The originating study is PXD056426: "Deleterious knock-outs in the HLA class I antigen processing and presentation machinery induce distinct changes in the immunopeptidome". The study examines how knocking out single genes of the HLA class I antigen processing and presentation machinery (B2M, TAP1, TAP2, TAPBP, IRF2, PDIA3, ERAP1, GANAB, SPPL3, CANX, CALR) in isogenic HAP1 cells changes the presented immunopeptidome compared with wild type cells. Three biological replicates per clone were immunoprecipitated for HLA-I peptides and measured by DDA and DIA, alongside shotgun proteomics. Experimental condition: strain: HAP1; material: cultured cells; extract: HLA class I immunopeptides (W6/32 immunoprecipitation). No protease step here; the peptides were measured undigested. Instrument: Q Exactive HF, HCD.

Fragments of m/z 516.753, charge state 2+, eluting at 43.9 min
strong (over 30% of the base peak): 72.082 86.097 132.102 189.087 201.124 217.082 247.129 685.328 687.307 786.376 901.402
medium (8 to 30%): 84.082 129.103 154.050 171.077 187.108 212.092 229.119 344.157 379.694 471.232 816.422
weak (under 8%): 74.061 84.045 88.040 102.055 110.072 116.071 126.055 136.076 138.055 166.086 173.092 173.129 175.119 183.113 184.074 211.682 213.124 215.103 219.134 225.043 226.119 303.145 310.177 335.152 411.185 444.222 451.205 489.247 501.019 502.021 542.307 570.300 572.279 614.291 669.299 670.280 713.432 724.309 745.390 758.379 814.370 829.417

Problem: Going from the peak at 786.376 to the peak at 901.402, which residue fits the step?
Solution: Measured gap 115.026 versus residue mass 115.027: a match to aspartate (D).

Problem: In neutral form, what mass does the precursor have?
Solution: Computed: 1031.491 Da. Method: (m/z − 1.00728) × 2.

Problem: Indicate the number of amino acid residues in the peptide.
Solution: 9 residues in total.

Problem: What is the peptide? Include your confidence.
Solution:
1. SEARQDVDL | 99%

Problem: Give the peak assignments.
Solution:
mz,ion
132.10,y1
247.13,y2
745.39,y6
816.42,y7
217.08,b2
444.22,b4
572.28,b5
687.31,b6
344.16,b6++
786.38,b7
901.40,b8
451.21,b8++
229.12,y2-H2O
669.30,b6-H2O
670.28,b6-NH3
335.15,b6-H2O++
189.09,a2
758.38,a7
187.11,int DV-CO
215.10,int DV
471.23,int ARQD
72.08,immonium V
84.05,immonium E-H2O
86.10,immonium L/I
88.04,immonium D
102.06,immonium E

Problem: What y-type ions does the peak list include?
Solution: y1, y2, y6 and y7.

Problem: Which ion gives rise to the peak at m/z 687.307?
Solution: The m/z 687.307 peak is b6, meaning the first 6 residues (SEARQD), charge 1+.